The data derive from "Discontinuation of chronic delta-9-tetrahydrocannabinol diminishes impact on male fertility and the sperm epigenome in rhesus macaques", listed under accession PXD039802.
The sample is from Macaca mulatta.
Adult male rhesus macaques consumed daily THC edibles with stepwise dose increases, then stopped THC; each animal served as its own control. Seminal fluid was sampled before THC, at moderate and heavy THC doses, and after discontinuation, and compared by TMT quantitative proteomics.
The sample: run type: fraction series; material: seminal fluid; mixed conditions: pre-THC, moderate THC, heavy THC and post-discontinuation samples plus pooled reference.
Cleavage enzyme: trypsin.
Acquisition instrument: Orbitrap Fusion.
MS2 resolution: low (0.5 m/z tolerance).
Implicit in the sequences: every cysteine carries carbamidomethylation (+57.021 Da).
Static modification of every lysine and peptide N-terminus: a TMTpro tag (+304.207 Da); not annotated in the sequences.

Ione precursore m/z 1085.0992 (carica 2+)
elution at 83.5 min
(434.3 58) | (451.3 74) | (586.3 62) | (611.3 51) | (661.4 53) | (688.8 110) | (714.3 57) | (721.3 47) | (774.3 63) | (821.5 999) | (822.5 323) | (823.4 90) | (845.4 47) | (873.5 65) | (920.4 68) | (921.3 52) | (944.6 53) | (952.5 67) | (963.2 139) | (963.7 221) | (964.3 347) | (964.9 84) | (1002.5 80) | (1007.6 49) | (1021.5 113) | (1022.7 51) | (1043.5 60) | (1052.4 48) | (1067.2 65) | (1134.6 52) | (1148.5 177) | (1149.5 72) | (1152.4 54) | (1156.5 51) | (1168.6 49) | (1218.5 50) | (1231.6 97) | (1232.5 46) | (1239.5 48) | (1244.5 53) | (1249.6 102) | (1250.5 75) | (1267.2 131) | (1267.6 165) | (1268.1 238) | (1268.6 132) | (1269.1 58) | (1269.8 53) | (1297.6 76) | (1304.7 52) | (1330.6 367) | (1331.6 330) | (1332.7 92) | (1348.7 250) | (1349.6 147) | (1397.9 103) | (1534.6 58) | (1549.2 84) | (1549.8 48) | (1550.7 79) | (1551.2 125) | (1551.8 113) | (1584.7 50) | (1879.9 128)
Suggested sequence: ELACQEITVPLCK [very strong, 99%]
Modified residues: only the fixed ones
Elemental formula: C82[13C]14H163N19[15N]4O28S2
Calculated mass: 2168.1830 Da
Mass error: +0.4 ppm
Intensity explained: 47%
Cleavages seen: 7 of 12
Protein match: Frizzled class receptor 8 (FZD8, F7G2Z5)
Location: 32-44
Organism: Macaca mulatta
Precursor neutral mass: 2168.184 Da
Fragment assignments: 821.5 (y4); 1330.6 (b9-H2O); 1331.6 (b9-H2O M+1); 822.5 (y4 M+1); 1348.7 (b9); 1148.5 (b7); 1349.6 (b9 M+1); 1021.5 (y6); 1551.8 (y10); 1249.6 (b8); 1231.6 (b8-H2O); 1250.5 (b8 M+1); 451.3 (y1); 1149.5 (b7 M+1); 920.4 (y5); 1134.6 (y7); 1022.7 (y6 M+1); 611.3 (y2); 1007.6 (a6)